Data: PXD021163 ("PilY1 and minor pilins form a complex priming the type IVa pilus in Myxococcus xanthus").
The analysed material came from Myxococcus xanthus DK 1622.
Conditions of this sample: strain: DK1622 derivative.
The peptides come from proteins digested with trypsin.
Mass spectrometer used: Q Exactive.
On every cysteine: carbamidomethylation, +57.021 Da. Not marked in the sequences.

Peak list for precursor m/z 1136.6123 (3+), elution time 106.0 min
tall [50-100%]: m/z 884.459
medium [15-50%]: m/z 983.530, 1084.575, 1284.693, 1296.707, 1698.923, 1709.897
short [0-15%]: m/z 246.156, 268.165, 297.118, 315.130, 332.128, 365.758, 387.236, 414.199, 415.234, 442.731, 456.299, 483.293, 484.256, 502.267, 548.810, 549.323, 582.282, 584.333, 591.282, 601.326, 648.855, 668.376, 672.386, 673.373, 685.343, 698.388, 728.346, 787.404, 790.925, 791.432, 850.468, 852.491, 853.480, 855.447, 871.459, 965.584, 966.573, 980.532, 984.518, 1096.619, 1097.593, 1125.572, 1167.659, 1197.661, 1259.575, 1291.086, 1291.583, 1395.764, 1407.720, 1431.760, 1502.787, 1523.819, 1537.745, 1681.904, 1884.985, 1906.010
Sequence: TVVRPDLALMAEVQGEPVAFSLTVPDANQAIR (90%)
Chemical formula: C150H247N41O47S | Bonds covered: 20 of 31 | Protein's organism: Myxococcus xanthus
Matched peaks: 884.459: y_8, 1709.897: b_16, 1084.575: y_10, 983.530: y_9, 1698.923: y_16, 1284.693: y_12, 1296.707: b_12, 1395.764: b_13, 1431.760: y_13, 965.584: b_9, 268.165: int(PVA), 672.386: y_6, 1096.619: b_10, 1197.661: y_11, 1502.787: y_14, 1523.819: b_14, 698.388: b_13^2+, 1906.010: b_18, 584.333: b_11^2+, 1167.659: b_11, 502.267: int(PVAFS), 315.130: int(QGE), 852.491: b_8, 483.293: b_9^2+, 415.234: int(PVAF), 456.299: b_4, 791.432: b_15^2+ isotope, 1884.985: y_18, 548.810: b_10^2+, 855.447: b_16^2+, 1681.904: y_16-NH3, 297.118: int(QGE-H2O), 442.731: y_8^2+, 414.199: int(EVQG), 790.925: b_15^2+, 668.376: b_6, 648.855: b_12^2+, 332.128: int(MAE), 787.404: y_7